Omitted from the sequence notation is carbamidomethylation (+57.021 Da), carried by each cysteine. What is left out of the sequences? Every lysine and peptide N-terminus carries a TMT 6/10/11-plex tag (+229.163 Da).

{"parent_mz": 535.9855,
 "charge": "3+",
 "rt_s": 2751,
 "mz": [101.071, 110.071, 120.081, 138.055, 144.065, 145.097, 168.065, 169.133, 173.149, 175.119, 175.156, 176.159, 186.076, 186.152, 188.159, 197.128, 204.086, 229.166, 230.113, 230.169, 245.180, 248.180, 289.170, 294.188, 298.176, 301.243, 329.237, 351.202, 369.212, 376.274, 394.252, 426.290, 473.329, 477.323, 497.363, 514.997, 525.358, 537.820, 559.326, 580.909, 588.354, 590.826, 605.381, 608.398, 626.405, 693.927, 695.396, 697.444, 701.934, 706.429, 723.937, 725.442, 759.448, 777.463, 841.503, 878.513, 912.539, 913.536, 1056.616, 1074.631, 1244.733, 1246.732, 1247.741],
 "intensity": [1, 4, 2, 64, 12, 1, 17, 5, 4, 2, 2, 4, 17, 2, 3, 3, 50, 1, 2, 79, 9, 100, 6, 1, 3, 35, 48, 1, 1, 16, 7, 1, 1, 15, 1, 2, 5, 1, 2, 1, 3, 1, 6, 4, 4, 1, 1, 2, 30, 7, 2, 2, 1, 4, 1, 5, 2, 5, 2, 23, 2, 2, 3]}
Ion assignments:
376.274	y1 +K
477.323	y2 +T
605.381	y3 +Q
706.429	y4 +T
777.463	y5 +A
878.513	y6 +T
1074.631	y8 +PV
537.820	y8++
329.237	b1 +V
426.290	b2 +P
525.358	b3 +V
626.405	b4 +T
697.444	b5 +A
588.354	y3-NH3
294.188	y3-H2O++
759.448	y5-H2O
1056.616	y8-H2O
608.398	b4-H2O
301.243	a1
497.363	a3
138.055	HexNAc fragment
144.065	HexNAc fragment
168.065	HexNAc-2H2O
186.076	HexNAc-H2O
204.086	HexNAc
701.934	Y0++
169.133	internal PV-CO
197.128	internal PV
230.113	internal TQ
298.176	internal PVT
369.212	internal PVTA
101.071	imm(Q)
230.169	tag ion
Ranked matches:
1. VPVTATQTK + O-linked sugar of composition HexNAc1 (+203.079 Da) (site open) 90%
Observed mass: 1604.935 Da

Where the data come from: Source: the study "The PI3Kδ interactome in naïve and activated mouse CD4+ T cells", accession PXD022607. The sample is from Mus musculus. Sample conditions: material: CD4+ T cell blasts; extract: streptavidin affinity purification; mixed: p110δ-AviTag vs control pull-down, unstimulated vs TCR-stimulated. Protein digestion was performed with trypsin. The peptide ions were fragmented by HCD; the mass spectrometer was Q Exactive Plus.